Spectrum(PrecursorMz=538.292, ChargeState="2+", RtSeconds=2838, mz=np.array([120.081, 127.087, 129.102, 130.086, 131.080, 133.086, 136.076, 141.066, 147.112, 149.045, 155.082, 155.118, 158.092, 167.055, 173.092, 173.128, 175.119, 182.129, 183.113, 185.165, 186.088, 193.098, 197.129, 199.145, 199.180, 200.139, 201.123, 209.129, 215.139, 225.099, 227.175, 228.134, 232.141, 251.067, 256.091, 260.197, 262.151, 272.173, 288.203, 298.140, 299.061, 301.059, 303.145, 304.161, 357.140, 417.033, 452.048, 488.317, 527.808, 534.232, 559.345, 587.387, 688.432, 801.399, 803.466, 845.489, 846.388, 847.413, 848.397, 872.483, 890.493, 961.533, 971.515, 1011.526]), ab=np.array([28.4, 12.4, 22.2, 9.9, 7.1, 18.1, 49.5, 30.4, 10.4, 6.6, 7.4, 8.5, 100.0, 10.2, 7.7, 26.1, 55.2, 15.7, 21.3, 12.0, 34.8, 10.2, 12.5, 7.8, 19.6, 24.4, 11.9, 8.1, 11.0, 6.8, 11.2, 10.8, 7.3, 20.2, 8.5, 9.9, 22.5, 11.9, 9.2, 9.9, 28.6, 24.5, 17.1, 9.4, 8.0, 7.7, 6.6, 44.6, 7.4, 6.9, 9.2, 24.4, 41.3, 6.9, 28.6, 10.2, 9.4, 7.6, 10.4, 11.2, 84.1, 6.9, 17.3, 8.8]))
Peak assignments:
mz,ion
158.092,a2
175.119,y1
186.088,b2
256.091,b3-NH3
288.203,y2
488.317,y4
587.387,y5
688.432,y6
803.466,y7
872.483,y8-H2O
890.493,y8
961.533,y9
Possible sequences:
* NASDTVSILR [0.99]
Theoretical neutral mass: 1074.5669 Da; Backbone bonds with an ion: 8 of 9; From protein: Intraflagellar transport protein 140 (PTSG_10740, F2UQ88); Location: 352-361; Organism: Salpingoeca rosetta; Measured neutral mass: 1074.569 Da

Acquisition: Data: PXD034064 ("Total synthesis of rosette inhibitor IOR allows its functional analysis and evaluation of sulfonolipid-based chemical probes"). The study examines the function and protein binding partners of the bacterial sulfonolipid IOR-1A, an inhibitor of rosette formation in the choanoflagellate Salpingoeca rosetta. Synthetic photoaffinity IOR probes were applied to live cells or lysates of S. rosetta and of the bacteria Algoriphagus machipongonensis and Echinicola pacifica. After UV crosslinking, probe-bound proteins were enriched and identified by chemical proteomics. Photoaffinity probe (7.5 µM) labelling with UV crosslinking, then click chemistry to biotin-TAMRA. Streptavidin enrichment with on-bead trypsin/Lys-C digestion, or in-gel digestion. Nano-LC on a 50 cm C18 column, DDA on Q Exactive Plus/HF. Protein cleavage by trypsin.